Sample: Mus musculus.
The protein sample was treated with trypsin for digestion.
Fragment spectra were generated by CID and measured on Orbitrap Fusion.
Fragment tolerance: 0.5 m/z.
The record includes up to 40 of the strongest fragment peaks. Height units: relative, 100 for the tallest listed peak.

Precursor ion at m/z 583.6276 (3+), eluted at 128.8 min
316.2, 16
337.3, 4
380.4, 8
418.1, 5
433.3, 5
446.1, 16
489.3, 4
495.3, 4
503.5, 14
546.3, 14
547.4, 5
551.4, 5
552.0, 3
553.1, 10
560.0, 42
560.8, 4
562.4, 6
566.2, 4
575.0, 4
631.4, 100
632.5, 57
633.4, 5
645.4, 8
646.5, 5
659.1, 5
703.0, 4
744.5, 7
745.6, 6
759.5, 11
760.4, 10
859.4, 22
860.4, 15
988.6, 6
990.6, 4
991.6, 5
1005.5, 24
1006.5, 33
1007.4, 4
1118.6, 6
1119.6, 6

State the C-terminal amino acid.
Residue: arginine (R).

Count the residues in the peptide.
A total of 13 residues.

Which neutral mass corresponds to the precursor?
1747.861 Da. Working: subtract the proton mass 1.00728 from the m/z, then multiply by 3.

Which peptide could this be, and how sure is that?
{"(tmt)-GMQVNMDIPDMLR": "secure, 99%"}

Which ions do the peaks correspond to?
y5++ (316.2), b5++ (380.4), b6++ (446.1), b7++ (503.5), b3 (546.3), b3 13C (547.4), y9++ (553.1), b8++ (560.0), y5 (631.4), b4 (645.4), y6 (744.5), b5 (759.5), y7 (859.4), y7 13C (860.4), b7-NH3 (988.6), y8 (990.6), b7 (1005.5), b8 (1118.6)

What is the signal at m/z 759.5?
The peak at m/z 759.5 is assigned to b5, which represents the first 5 residues (GMQVN), charge 1+.

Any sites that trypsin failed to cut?
None.